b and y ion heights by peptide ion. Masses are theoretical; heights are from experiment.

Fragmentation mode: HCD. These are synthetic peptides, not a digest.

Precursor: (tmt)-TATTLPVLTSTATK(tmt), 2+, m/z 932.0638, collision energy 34
331.218	200	b1
376.276	240	y1
402.255	240	b2
477.323	240	y2
503.303	280	b3
548.361	160	y3
604.350	639	b4
649.408	120	y4
717.434	959	b5
736.440	160	y5
837.488	200	y6
913.556	160	b7
950.572	200	y7
1026.640	120	b8
1049.640	40	y8
1127.687	40	b9
1146.693	999	y9
1259.777	120	y10
1360.825	80	y11
1461.873	80	y12
1532.910	40	y13

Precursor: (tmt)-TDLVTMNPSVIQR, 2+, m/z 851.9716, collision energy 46
175.119	440	y1
303.178	80	y2
331.218	170	b1
416.262	60	y3
446.245	999	b2
559.329	410	b3
658.397	340	b4
699.415	90	y6
759.445	210	b5
813.458	40	y7
890.485	80	b6
944.498	30	y8
1004.528	120	b7
1045.546	50	y9
1257.698	50	y11

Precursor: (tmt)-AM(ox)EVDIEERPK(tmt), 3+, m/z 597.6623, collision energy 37
237.168	80	y2++
301.207	90	b1
315.218	170	y3++
376.276	80	y1
379.740	549	y4++
444.261	20	y5++
448.243	20	b2
473.328	480	y2
500.803	999	y6++
558.317	30	y7++
577.285	40	b3
607.851	90	y8++
629.430	10	y3
659.829	20	b9++
672.372	90	y9++
676.354	30	b4
745.890	10	y10++
758.472	20	y4
791.381	160	b5
887.515	20	y5
904.465	20	b6
1000.599	20	y6
1033.507	30	b7
1115.626	40	y7
1214.694	10	y8
1415.704	20	b10

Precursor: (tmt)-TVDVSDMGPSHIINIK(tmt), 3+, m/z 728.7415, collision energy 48
331.218	270	b1
376.276	509	y1
430.286	180	b2
489.360	190	y2
545.313	999	b3
603.403	250	y3
644.382	230	b4
678.327	20	b11++
716.487	240	y4
731.414	130	b5
829.571	60	y5
846.441	819	b6
848.432	30	b14++
977.481	130	b7
1034.503	240	b8
1218.587	40	b10

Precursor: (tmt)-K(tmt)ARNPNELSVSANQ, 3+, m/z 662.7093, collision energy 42
147.076	380	y1
261.119	180	y2
332.156	20	y3
407.787	60	b3++
419.188	10	y4
464.808	120	b4++
513.335	20	b5++
570.356	130	b6++
587.428	50	b1
634.877	929	b7++
658.465	20	b2
691.419	450	b8++
734.935	999	b9++
784.470	210	b10++
827.986	220	b11++
863.504	30	b12++
920.526	40	b13++
928.609	20	b4
1268.748	30	b7
1381.832	20	b8
1468.864	20	b9

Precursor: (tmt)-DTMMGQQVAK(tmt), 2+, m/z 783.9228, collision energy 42
345.197	989	b1
376.276	849	y1
446.245	959	b2
447.313	859	y2
546.381	300	y3
577.285	999	b3
674.440	220	y4
708.326	500	b4
765.347	350	b5
802.498	50	y5
859.520	240	y6
893.406	539	b6
990.560	140	y7
1021.464	460	b7
1120.533	130	b8
1191.570	60	b9
1222.649	70	y9

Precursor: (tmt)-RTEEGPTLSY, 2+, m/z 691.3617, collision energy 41
182.081	839	y1
269.113	569	y2
382.197	10	y3
386.271	170	b1
401.716	679	b5++
450.243	999	b6++
500.767	949	b7++
557.309	210	b8++
580.298	10	y5
600.825	100	b9++
616.362	210	b3
745.404	400	b4
802.426	490	b5
899.478	60	b6
1000.526	350	b7
1113.610	30	b8

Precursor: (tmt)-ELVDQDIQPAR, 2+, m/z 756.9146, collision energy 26
175.119	200	y1
343.209	190	y3
359.213	320	b1
471.267	60	y4
472.297	210	b2
571.365	210	b3
584.352	999	y5
686.392	729	b4
699.378	50	y6
814.451	50	b5
827.437	589	y7
929.478	759	b6
942.464	150	y8
1041.532	110	y9
1042.562	160	b7
1154.616	150	y10
1170.620	200	b8
1338.710	60	b10